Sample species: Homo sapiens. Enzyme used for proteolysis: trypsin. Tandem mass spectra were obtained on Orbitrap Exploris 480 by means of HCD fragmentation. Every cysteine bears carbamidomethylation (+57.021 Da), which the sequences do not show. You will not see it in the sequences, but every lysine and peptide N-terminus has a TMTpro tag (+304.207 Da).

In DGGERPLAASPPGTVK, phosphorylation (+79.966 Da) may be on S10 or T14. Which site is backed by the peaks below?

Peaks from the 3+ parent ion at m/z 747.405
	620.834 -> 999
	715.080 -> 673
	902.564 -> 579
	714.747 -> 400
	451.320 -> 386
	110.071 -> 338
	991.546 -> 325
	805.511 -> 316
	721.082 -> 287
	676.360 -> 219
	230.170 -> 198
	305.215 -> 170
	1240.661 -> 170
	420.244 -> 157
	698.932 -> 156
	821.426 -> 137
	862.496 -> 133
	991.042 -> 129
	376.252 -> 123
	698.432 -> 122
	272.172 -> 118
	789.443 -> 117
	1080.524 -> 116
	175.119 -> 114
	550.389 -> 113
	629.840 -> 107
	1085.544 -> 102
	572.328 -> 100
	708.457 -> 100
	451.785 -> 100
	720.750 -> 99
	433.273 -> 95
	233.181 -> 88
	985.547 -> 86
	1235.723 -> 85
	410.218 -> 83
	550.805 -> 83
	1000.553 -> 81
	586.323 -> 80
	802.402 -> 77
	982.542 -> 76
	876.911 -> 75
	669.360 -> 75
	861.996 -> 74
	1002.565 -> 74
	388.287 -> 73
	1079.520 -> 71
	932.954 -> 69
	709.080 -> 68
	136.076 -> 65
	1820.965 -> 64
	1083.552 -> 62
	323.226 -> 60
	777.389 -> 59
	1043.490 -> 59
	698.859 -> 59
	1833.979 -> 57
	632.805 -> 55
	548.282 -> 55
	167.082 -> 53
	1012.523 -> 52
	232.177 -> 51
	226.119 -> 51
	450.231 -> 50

Answer: S10 (DGGERPLAAS(+79.97)PPGTVK). y4 at 708.457, y5 at 805.511 and y6 at 902.564: consistent with S10, not with T14.

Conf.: 0.99
Fragment ions:
cleaved tag	305.215
b5^2	410.218
b1	420.244
b6-NH3^2	450.231
y1	451.320
y6^2	451.785
y2	550.389
b8^2	550.805
b9^2	586.323
b10-H3PO4^2	620.834
b11-H3PO4^2	669.360
y4	708.457
p-H3PO4^3	714.747
p-H3PO4^3 13C	715.080
y12^2	789.443
b5-NH3	802.402
y5	805.511
y15-H3PO4^2	861.996
y15-H3PO4^2 13C	862.496
y6	902.564
b10-H3PO4	1240.661
y15	1820.965